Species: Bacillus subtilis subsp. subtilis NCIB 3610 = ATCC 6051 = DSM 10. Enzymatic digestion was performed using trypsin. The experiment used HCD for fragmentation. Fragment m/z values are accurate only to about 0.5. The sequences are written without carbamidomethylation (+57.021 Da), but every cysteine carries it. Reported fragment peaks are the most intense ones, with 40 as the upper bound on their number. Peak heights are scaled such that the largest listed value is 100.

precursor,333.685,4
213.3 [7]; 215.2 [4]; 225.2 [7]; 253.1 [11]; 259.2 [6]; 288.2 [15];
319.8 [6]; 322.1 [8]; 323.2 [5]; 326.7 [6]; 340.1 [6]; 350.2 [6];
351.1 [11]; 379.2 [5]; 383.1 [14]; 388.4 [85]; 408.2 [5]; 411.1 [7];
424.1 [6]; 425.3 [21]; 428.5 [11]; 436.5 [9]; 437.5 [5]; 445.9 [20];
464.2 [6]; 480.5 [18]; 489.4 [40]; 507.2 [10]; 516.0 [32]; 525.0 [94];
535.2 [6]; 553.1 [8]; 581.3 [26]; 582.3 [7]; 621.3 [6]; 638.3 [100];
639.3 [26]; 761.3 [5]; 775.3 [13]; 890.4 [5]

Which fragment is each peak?
y2 +IR (288.2), y3 +H (425.3), y5 +GV (581.3), y6 +G (638.3), y6++ (319.8), y7 +H (775.3), y7++ (388.4), y8 +D (890.4), y8++ (445.9), y9++ +S (489.4), y10++ +A (525.0), y3-NH3 (408.2), y4-NH3 (507.2), y6-NH3 (621.3), b5-H2O (424.1), y5 M+1 (582.3), y6 M+1 (639.3)

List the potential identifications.
VAIASDHGGVHIR - 0.99